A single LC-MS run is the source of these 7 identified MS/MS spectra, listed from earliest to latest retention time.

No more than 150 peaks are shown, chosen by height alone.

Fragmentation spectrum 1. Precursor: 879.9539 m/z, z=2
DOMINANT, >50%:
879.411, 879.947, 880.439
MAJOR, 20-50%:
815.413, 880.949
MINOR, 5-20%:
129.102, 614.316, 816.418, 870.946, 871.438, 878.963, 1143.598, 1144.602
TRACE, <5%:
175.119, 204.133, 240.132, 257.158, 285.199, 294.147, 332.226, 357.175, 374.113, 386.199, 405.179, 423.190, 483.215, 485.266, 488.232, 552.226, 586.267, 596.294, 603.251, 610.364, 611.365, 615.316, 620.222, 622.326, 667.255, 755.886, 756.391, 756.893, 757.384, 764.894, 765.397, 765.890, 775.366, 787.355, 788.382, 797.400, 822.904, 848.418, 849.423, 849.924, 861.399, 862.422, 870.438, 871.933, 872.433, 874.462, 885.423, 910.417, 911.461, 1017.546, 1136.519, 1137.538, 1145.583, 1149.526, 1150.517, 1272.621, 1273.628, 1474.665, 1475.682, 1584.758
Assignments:
175.12 → y1
874.46 → y8
1149.53 → y10
1474.67 → y13
285.20 → b2
610.36 → b5
885.42 → b7
1584.76 → b14
757.38 → y7-H2O
870.95 → p-H2O++
871.44 → p-NH3++
879.95 → p++
611.37 → b5 isotope
871.93 → p-NH3++ isotope
872.43 → p-NH3++ 2nd isotope
Interpretation: KRPLDC[Carbamidomethyl]DVENGATKR (0.90)
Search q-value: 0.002

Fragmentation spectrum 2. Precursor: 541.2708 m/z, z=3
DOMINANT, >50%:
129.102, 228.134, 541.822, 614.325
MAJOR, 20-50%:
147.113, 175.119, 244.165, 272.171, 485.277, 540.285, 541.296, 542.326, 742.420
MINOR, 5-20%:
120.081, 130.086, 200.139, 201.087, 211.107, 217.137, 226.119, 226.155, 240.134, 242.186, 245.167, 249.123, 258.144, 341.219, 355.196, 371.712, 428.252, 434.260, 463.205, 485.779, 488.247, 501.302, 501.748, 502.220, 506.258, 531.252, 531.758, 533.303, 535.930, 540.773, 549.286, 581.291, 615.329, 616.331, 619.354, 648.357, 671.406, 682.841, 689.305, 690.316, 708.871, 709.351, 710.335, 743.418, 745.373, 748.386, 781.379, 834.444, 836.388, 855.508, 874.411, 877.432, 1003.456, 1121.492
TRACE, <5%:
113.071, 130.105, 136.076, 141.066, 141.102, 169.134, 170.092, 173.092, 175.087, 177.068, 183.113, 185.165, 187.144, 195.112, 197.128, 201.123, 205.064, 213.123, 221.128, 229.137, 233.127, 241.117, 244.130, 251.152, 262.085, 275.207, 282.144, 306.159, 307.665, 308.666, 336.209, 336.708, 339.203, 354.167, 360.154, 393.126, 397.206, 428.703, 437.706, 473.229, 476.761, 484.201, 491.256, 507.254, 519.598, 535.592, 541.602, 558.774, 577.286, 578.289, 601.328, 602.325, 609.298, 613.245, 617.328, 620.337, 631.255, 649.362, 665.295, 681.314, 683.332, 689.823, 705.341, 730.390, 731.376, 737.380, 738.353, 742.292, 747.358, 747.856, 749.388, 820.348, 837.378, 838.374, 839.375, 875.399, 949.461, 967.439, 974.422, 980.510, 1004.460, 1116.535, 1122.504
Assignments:
147.11 → y1
244.17 → y2
501.30 → y4
251.15 → y4++
745.37 → y6
874.41 → y7
437.71 → y7++
1003.46 → y8
1116.54 → y9
558.77 → y9++
609.30 → y10++
682.84 → y11++
747.36 → y12++
258.14 → b2
506.26 → b4
619.35 → b5
748.39 → b6
877.43 → b7
1121.49 → b9
689.82 → b11++
738.35 → b12++
129.10 → y1-H2O
130.09 → y1-NH3
226.16 → y2-H2O
355.20 → y3-H2O
428.70 → y7-H2O++
240.13 → b2-H2O
241.12 → b2-NH3
488.25 → b4-H2O
601.33 → b5-H2O
730.39 → b6-H2O
681.31 → b11-NH3++
535.59 → p-NH3+++
120.08 → imm F
130.11 → y1-H2O isotope
245.17 → y2 isotope
535.93 → p-NH3+++ isotope
747.86 → y12++ isotope
749.39 → b6 isotope
1004.46 → y8 isotope
1122.50 → b9 isotope
Interpretation: KEFTLEEEDKEPK (0.99)
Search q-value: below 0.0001

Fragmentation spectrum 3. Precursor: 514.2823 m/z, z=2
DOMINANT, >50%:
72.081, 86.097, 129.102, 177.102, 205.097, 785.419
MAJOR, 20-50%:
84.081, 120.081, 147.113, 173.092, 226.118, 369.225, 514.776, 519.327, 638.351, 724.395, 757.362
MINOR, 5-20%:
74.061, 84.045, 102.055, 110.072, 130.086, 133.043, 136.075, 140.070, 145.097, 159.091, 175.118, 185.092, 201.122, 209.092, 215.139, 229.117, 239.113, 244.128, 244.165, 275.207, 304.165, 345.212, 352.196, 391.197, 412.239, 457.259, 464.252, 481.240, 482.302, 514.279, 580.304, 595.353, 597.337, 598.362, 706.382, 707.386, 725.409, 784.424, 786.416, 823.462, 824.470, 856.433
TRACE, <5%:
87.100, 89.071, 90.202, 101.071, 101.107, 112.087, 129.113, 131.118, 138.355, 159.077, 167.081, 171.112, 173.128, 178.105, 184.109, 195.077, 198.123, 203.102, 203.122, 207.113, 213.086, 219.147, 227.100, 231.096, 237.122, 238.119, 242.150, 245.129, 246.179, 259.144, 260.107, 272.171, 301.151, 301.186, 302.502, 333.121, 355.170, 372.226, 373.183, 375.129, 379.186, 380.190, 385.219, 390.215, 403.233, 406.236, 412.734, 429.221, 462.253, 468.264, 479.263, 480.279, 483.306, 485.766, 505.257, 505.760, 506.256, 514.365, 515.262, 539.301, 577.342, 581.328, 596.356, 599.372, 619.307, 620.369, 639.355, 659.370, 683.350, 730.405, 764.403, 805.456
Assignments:
147.11 → y1
244.17 → y2
345.21 → y3
595.35 → y5
724.40 → y6
823.46 → y7
412.24 → y7++
485.77 → y8++
205.10 → b2
304.17 → b3
683.35 → b6
129.10 → y1-H2O
130.09 → y1-NH3
577.34 → y5-H2O
706.38 → y6-H2O
805.46 → y7-H2O
403.23 → y7-H2O++
177.10 → a2
505.76 → p-NH3++
514.28 → p++
352.20 → internal-IHT
380.19 → internal-EIH
479.26 → internal-VEIH
481.24 → internal-EIHT
72.08 → imm V
74.06 → imm T
84.05 → imm E-H2O
84.08 → imm K-NH3
86.10 → imm L/I
101.11 → imm K
102.06 → imm E
110.07 → imm H
120.08 → imm F
87.10 → imm L/I isotope
178.11 → a2 isotope
514.78 → p++ isotope
596.36 → y5 isotope
707.39 → y6-H2O isotope
824.47 → y7 isotope
Interpretation: GFVEIHTPK (0.99)
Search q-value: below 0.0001
Species: Nasonia vitripennis
Probably co-isolated: DKFGTSFVK (2+), giving b2 244.13, y2 246.18, b3 391.20, y4 480.28, y5 581.33, y6 638.35, y7 785.42

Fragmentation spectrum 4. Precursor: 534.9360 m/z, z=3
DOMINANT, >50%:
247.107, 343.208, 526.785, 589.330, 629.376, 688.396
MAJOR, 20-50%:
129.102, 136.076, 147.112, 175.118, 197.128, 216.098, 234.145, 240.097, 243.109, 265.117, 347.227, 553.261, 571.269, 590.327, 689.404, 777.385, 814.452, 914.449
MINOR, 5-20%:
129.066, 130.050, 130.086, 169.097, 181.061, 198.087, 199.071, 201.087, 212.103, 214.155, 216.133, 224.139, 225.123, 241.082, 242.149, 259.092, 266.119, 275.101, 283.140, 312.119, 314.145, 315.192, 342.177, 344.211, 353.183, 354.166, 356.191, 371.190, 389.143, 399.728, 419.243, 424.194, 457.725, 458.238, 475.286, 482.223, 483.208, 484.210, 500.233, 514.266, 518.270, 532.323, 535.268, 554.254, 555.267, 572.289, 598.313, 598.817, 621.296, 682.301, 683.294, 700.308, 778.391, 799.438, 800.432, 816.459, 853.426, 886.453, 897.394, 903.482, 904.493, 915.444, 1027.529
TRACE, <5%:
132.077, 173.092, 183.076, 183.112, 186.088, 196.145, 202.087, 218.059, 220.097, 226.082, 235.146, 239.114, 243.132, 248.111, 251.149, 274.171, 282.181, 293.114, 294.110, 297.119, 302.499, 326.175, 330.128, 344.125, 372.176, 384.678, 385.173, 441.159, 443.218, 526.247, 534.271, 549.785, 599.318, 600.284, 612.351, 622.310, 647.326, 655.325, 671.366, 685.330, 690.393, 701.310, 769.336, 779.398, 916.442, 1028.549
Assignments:
147.11 → y1
234.15 → y2
347.23 → y3
475.29 → y4
589.33 → y5
688.40 → y6
816.46 → y7
903.48 → y8
242.15 → b2
371.19 → b3
500.23 → b4
571.27 → b5
700.31 → b6
129.10 → y1-H2O
130.09 → y1-NH3
216.13 → y2-H2O
671.37 → y6-NH3
399.73 → y7-H2O++
886.45 → y8-NH3
224.14 → b2-H2O
225.12 → b2-NH3
353.18 → b3-H2O
354.17 → b3-NH3
482.22 → b4-H2O
483.21 → b4-NH3
553.26 → b5-H2O
682.30 → b6-H2O
769.34 → b7-H2O
897.39 → b8-H2O
214.16 → a2
312.12 → internal-EEA-H2O
330.13 → internal-EEA
342.18 → internal-QVN
356.19 → internal-NQL
372.18 → internal-LEE
235.15 → y2 isotope
484.21 → b4-NH3 isotope
689.40 → y6 isotope
701.31 → b6 isotope
904.49 → y8 isotope
Interpretation: QLEEAESQVNQLSK (0.99)
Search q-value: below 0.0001
Probably co-isolated: EYNPAIHGVYDPAR (3+), giving y1 175.12, b2 293.11, y3 343.21, y5 621.30, y7 777.39, y8 914.45, y9 1027.53

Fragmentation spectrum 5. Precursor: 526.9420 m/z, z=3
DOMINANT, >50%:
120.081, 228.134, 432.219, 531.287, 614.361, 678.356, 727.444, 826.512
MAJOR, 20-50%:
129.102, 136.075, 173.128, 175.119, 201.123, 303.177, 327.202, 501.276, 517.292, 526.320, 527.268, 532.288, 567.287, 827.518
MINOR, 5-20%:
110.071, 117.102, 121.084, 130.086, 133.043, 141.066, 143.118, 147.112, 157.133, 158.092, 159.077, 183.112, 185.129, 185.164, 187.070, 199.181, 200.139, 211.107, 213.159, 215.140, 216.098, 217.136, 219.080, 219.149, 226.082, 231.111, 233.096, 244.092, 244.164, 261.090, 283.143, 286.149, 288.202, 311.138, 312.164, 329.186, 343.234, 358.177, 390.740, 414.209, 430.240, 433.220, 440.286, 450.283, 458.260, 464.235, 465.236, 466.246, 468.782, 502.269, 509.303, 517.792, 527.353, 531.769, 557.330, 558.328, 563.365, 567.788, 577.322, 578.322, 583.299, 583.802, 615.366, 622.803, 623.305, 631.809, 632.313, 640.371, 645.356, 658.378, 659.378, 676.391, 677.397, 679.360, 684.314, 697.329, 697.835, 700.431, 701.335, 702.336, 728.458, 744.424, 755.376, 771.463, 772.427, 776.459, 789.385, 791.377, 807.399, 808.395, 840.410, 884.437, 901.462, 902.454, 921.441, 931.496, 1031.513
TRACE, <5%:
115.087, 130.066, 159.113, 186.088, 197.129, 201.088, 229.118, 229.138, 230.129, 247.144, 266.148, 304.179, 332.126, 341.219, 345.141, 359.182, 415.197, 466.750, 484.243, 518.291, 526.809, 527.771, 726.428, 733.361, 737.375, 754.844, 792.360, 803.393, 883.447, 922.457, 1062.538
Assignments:
175.12 → y1
303.18 → y2
432.22 → y3
531.29 → y4
266.15 → y4++
678.36 → y5
807.40 → y6
921.44 → y7
201.12 → b2
458.26 → b4
557.33 → b5
658.38 → b6
901.46 → b8
158.09 → y1-NH3
286.15 → y2-NH3
414.21 → y3-H2O
415.20 → y3-NH3
789.39 → y6-H2O
183.11 → b2-H2O
640.37 → b6-H2O
883.45 → b8-H2O
884.44 → b8-NH3
173.13 → a2
345.14 → internal-TNE
120.08 → imm F
121.08 → imm F isotope
304.18 → y2 isotope
433.22 → y3 isotope
532.29 → y4 isotope
659.38 → b6 isotope
679.36 → y5 isotope
808.40 → y6 isotope
Interpretation: SLKEVTNEFVEQR (0.99)
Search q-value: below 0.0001
Species: Nasonia vitripennis
Probably co-isolated: VQVIIATPGR (2+), giving b2 228.13, b3 327.20, y4 430.24, b4 440.29, y5 501.28, y6 614.36, y7 727.44, y8 826.51

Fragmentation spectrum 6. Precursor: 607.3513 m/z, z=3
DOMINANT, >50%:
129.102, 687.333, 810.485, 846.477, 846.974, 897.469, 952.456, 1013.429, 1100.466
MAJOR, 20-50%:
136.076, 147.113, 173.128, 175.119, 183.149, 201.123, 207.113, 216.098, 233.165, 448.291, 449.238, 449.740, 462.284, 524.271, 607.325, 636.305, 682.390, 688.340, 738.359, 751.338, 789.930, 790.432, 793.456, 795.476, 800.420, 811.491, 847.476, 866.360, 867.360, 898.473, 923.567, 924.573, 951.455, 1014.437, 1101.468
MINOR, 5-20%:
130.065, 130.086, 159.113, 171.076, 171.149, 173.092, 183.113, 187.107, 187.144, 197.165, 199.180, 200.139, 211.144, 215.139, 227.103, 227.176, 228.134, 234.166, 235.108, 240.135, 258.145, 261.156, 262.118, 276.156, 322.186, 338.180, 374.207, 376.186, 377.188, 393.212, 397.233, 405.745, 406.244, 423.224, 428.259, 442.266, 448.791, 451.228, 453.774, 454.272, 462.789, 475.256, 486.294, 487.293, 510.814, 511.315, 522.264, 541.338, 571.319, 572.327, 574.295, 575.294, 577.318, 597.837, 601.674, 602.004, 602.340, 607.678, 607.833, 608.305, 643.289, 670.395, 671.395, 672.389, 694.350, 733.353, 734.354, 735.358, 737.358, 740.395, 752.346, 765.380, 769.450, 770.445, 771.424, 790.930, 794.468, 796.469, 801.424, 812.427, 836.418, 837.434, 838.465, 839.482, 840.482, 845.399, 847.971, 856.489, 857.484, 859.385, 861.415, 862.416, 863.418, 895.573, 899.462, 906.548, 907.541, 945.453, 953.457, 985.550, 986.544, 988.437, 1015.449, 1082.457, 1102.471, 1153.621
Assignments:
147.11 → y1
276.16 → y2
423.22 → y3
524.27 → y4
687.33 → y5
800.42 → y6
897.47 → y7
449.24 → y7++
740.40 → y12++
789.93 → y13++
846.48 → y14++
810.49 → b7
405.75 → b7++
923.57 → b8
462.28 → b8++
510.81 → b9++
129.10 → y1-H2O
130.09 → y1-NH3
258.15 → y2-H2O
793.46 → b7-NH3
397.23 → b7-NH3++
906.55 → b8-NH3
453.77 → b8-NH3++
895.57 → a8
601.67 → p-NH3+++
374.21 → internal-PIY
475.26 → internal-PIYT
487.29 → internal-LPIY
136.08 → imm Y
406.24 → b7++ isotope
449.74 → y7++ isotope
454.27 → b8-NH3++ isotope
462.79 → b8++ isotope
511.32 → b9++ isotope
602.00 → p-NH3+++ isotope
602.34 → p-NH3+++ 2nd isotope
688.34 → y5 isotope
790.43 → y13++ isotope
790.93 → y13++ 2nd isotope
801.42 → y6 isotope
811.49 → b7 isotope
846.97 → y14++ isotope
847.48 → y14++ 2nd isotope
847.97 → y14++ 3rd isotope
898.47 → y7 isotope
924.57 → b8 isotope
Interpretation: KLVRPSELPIYTFEK (0.99)
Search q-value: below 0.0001
Probably co-isolated: ISFDDNAEFR (2+), giving y1 175.12, b2 201.12, y2 322.19, y3 451.23, y4 522.26, y5 636.31, y6 751.34, y7 866.36, y8 1013.43, y9 1100.47

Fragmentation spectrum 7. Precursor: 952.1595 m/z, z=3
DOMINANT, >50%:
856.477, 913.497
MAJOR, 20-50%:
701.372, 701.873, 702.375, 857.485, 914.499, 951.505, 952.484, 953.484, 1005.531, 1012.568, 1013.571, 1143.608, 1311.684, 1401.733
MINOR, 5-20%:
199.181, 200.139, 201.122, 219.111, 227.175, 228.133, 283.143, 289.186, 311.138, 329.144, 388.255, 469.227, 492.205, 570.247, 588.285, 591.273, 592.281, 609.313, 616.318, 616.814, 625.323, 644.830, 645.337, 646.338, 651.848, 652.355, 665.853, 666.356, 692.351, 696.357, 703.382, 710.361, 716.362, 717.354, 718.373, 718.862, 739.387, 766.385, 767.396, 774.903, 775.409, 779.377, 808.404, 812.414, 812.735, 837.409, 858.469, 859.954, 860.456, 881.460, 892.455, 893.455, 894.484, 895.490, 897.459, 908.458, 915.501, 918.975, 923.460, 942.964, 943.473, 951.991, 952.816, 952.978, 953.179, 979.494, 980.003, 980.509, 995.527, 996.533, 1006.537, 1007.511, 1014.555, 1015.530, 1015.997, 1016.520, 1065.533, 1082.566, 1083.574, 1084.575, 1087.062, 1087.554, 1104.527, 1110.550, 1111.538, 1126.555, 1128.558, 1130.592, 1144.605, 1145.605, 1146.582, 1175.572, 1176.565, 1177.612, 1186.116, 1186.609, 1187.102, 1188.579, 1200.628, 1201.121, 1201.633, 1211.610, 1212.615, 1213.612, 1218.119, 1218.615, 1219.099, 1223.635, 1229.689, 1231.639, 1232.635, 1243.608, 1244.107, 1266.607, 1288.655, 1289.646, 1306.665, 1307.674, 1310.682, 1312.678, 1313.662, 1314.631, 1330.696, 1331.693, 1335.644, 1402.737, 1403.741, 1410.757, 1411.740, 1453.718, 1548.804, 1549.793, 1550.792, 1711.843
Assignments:
289.19 → y3
388.26 → y4
646.34 → y6
856.48 → y8
913.50 → y9
1012.57 → y10
1143.61 → y11
1306.67 → y12
227.18 → b2
892.46 → b8
1005.53 → b9
1231.64 → b11
616.32 → b11++
1330.70 → b12
665.85 → b12++
1401.73 → b13
701.37 → b13++
1548.80 → b14
774.90 → b14++
200.14 → y2-H2O
201.12 → y2-NH3
895.49 → y9-H2O
995.53 → y10-NH3
1288.66 → y12-H2O
644.83 → y12-H2O++
718.37 → y13-H2O++
718.86 → y13-NH3++
1313.66 → b12-NH3
766.39 → b14-NH3++
199.18 → a2
219.11 → internal-AF
228.13 → internal-LN
283.14 → internal-FY-CO
311.14 → internal-FY
469.23 → internal-PIEE
645.34 → y12-H2O++ isotope
666.36 → b12++ isotope
701.87 → b13++ isotope
702.38 → b13++ 2nd isotope
775.41 → b14++ isotope
857.49 → y8 isotope
893.46 → b8 isotope
914.50 → y9 isotope
915.50 → y9 2nd isotope
996.53 → y10-NH3 isotope
1006.54 → b9 isotope
1013.57 → y10 isotope
1144.61 → y11 isotope
1145.61 → y11 2nd isotope
1232.64 → b11 isotope
1307.67 → y12 isotope
1331.69 → b12 isotope
1402.74 → b13 isotope
1403.74 → b13 2nd isotope
Interpretation: ILNGELDHLPEVAFYMVGPIEEVAAK (0.99)
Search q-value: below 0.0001
Species: Nasonia vitripennis

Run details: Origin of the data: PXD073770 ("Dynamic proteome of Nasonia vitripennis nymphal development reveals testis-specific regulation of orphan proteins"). This sample is of Nasonia vitripennis origin. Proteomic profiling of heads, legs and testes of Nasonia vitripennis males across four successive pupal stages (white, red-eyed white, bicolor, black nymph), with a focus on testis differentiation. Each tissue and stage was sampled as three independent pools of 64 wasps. The proteins underwent trypsin digestion. Measurements were performed with Q Exactive HF as the instrument.